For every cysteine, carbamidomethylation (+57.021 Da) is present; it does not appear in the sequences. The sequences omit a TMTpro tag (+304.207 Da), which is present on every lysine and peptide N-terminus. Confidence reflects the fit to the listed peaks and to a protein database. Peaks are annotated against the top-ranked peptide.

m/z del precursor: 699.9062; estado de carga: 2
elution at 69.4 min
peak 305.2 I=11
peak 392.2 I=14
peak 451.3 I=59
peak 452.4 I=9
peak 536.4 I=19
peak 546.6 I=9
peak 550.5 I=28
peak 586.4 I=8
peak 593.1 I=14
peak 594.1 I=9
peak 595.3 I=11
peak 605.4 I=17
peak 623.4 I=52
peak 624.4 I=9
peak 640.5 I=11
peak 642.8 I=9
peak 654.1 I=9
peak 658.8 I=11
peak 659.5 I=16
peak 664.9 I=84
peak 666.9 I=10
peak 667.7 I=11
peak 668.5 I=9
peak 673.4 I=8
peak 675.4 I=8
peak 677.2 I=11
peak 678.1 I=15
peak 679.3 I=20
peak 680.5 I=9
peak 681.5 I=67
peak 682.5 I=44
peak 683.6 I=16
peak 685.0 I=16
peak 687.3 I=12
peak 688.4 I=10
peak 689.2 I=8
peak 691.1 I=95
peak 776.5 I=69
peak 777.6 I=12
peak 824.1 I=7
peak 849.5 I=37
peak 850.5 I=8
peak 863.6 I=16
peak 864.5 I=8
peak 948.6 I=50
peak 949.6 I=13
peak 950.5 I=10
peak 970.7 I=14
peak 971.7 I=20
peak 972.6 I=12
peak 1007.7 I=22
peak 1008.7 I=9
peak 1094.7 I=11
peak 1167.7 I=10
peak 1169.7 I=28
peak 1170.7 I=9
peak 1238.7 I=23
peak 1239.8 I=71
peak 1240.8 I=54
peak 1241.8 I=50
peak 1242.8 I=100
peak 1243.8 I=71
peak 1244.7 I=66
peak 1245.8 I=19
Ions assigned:
392.2	b1
451.3	y1
452.4	y1 13C
536.4	b3
550.5	y2
605.4	b4-18
623.4	b4
624.4	b4 13C
691.1	precursor-18(2+)
776.5	y4
777.6	y4 13C
849.5	b6
850.5	b6 13C
863.6	y5
864.5	y5 13C
948.6	b7
949.6	b7 13C
1007.7	y7
1008.7	y7 13C
Match: SGSSPEVK [99%]
PTMs: only the fixed ones
Formula: C48[13C]14H105N11[15N]4O20
Monoisotopic mass: 1397.8011 Da
Mass error: -2.4 ppm
Matched intensity: 34%
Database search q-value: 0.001

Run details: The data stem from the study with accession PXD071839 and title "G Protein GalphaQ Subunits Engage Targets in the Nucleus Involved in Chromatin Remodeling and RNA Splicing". Sampled organism(s): Homo sapiens. Experimental condition: strain: HEK293A; material: cells; extract: streptavidin pulldown of biotinylated proteins; multiplexed conditions: Galphaq(Q209L)-TurboID, Galphaq(wild type)-TurboID, TurboID-CaaX control. Proteolysis was carried out with trypsin. Setup: Orbitrap Fusion, CID. The fragment scans are low resolution (about ±0.5 m/z).